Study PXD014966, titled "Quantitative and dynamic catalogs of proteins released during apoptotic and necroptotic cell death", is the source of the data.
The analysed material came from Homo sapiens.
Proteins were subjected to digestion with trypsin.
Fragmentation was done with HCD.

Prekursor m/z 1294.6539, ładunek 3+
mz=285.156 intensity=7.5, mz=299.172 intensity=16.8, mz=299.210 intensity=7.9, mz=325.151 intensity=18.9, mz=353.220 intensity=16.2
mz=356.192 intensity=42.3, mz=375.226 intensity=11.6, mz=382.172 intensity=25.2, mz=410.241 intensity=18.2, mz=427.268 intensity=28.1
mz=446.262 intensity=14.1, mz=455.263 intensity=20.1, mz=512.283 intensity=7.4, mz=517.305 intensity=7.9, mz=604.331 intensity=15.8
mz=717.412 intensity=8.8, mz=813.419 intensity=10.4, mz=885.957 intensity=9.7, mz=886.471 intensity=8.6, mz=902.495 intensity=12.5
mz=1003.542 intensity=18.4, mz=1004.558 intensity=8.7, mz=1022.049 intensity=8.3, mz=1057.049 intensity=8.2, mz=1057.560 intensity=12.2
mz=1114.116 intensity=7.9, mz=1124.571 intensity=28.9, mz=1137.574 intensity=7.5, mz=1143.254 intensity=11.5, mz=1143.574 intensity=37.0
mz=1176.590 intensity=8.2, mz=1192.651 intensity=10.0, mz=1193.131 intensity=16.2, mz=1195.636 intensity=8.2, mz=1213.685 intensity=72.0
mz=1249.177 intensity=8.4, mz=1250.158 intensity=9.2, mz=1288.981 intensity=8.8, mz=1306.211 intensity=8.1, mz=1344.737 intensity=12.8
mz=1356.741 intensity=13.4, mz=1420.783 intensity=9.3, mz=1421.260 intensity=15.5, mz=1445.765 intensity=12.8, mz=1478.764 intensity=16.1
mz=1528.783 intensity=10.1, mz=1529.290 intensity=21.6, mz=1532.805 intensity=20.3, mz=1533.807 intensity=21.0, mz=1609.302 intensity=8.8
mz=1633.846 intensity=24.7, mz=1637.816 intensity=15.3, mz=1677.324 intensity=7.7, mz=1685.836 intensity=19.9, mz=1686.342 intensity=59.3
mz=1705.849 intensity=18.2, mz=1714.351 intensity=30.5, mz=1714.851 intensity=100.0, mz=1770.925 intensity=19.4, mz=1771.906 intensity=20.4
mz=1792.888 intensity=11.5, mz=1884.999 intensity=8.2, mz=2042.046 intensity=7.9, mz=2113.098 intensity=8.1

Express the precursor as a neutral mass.
It comes to 3880.940 Da, via (m/z − 1.00728) × 3.

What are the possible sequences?
GLQGVGPGC(cam)TDETLLSAIASALHTSTMPITGQLSAAVEK
How sure: 0.99
Runners-up: none in contention

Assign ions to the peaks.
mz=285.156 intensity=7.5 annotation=int(QGV), mz=299.172 intensity=16.8 annotation=b3, mz=299.210 intensity=7.9 annotation=n/a, mz=325.151 intensity=18.9 annotation=n/a, mz=353.220 intensity=16.2 annotation=n/a
mz=356.192 intensity=42.3 annotation=b4, mz=375.226 intensity=11.6 annotation=y3, mz=382.172 intensity=25.2 annotation=n/a, mz=410.241 intensity=18.2 annotation=n/a, mz=427.268 intensity=28.1 annotation=a5
mz=446.262 intensity=14.1 annotation=y4, mz=455.263 intensity=20.1 annotation=b5, mz=512.283 intensity=7.4 annotation=b6, mz=517.305 intensity=7.9 annotation=y5, mz=604.331 intensity=15.8 annotation=y6
mz=717.412 intensity=8.8 annotation=y7, mz=813.419 intensity=10.4 annotation=n/a, mz=885.957 intensity=9.7 annotation=y17²⁺, mz=886.471 intensity=8.6 annotation=n/a, mz=902.495 intensity=12.5 annotation=y9
mz=1003.542 intensity=18.4 annotation=y10, mz=1004.558 intensity=8.7 annotation=n/a, mz=1022.049 intensity=8.3 annotation=n/a, mz=1057.049 intensity=8.2 annotation=y21²⁺, mz=1057.560 intensity=12.2 annotation=y21²⁺ isotope
mz=1114.116 intensity=7.9 annotation=n/a, mz=1124.571 intensity=28.9 annotation=n/a, mz=1137.574 intensity=7.5 annotation=n/a, mz=1143.254 intensity=11.5 annotation=n/a, mz=1143.574 intensity=37.0 annotation=n/a
mz=1176.590 intensity=8.2 annotation=n/a, mz=1192.651 intensity=10.0 annotation=y24²⁺, mz=1193.131 intensity=16.2 annotation=n/a, mz=1195.636 intensity=8.2 annotation=n/a, mz=1213.685 intensity=72.0 annotation=y12
mz=1249.177 intensity=8.4 annotation=y25²⁺, mz=1250.158 intensity=9.2 annotation=n/a, mz=1288.981 intensity=8.8 annotation=precursor-NH3³⁺, mz=1306.211 intensity=8.1 annotation=n/a, mz=1344.737 intensity=12.8 annotation=y13
mz=1356.741 intensity=13.4 annotation=n/a, mz=1420.783 intensity=9.3 annotation=y28²⁺, mz=1421.260 intensity=15.5 annotation=n/a, mz=1445.765 intensity=12.8 annotation=y14, mz=1478.764 intensity=16.1 annotation=n/a
mz=1528.783 intensity=10.1 annotation=y30²⁺, mz=1529.290 intensity=21.6 annotation=y30²⁺ isotope, mz=1532.805 intensity=20.3 annotation=y15, mz=1533.807 intensity=21.0 annotation=y15 isotope, mz=1609.302 intensity=8.8 annotation=n/a
mz=1633.846 intensity=24.7 annotation=y16, mz=1637.816 intensity=15.3 annotation=n/a, mz=1677.324 intensity=7.7 annotation=y33-NH3²⁺, mz=1685.836 intensity=19.9 annotation=y33²⁺, mz=1686.342 intensity=59.3 annotation=y33²⁺ isotope
mz=1705.849 intensity=18.2 annotation=y34-NH3²⁺, mz=1714.351 intensity=30.5 annotation=y34²⁺, mz=1714.851 intensity=100.0 annotation=y34²⁺ isotope, mz=1770.925 intensity=19.4 annotation=y17, mz=1771.906 intensity=20.4 annotation=n/a
mz=1792.888 intensity=11.5 annotation=n/a, mz=1884.999 intensity=8.2 annotation=n/a, mz=2042.046 intensity=7.9 annotation=y20, mz=2113.098 intensity=8.1 annotation=y21

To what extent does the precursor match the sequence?
The mass error is -3.9 ppm, as the calculated m/z is 1294.6590.